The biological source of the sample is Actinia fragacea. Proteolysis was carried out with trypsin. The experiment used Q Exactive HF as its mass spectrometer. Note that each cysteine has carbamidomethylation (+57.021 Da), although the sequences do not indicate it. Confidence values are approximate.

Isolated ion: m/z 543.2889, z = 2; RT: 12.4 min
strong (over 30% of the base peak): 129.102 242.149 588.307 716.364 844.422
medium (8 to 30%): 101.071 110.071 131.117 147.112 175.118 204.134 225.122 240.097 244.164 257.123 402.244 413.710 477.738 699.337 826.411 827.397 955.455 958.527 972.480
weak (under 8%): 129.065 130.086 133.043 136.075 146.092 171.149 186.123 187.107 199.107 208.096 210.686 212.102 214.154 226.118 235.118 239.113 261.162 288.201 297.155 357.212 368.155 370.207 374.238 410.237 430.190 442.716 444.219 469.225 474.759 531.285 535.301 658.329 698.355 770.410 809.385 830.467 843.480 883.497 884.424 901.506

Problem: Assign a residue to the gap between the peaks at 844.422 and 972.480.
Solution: With a residue mass of 128.059, glutamine (Q) matches the gap of 128.058.

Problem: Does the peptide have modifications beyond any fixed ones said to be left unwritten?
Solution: No modification to report.

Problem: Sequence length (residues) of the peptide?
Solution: Residue count: 9.

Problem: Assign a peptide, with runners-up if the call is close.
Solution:
* IQQQGENLR [99%]

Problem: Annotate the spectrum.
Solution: 101.071 = imm. Q, 175.118 = y1, 214.154 = a2, 225.122 = b2-NH3, 242.149 = b2, 257.123 = int(QQ), 288.201 = y2, 370.207 = b3, 402.244 = y3, 413.710 = y7-H2O^2, 477.738 = y8-H2O^2, 531.285 = y4, 588.307 = y5, 698.355 = y6-H2O, 699.337 = y6-NH3, 716.364 = y6, 826.411 = y7-H2O, 827.397 = y7-NH3, 844.422 = y7, 955.455 = y8-NH3, 972.480 = y8

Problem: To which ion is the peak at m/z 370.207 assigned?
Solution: For m/z 370.207, the assignment is b3: the first 3 residues (IQQ), charge 1+.

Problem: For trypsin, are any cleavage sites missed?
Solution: No site was missed.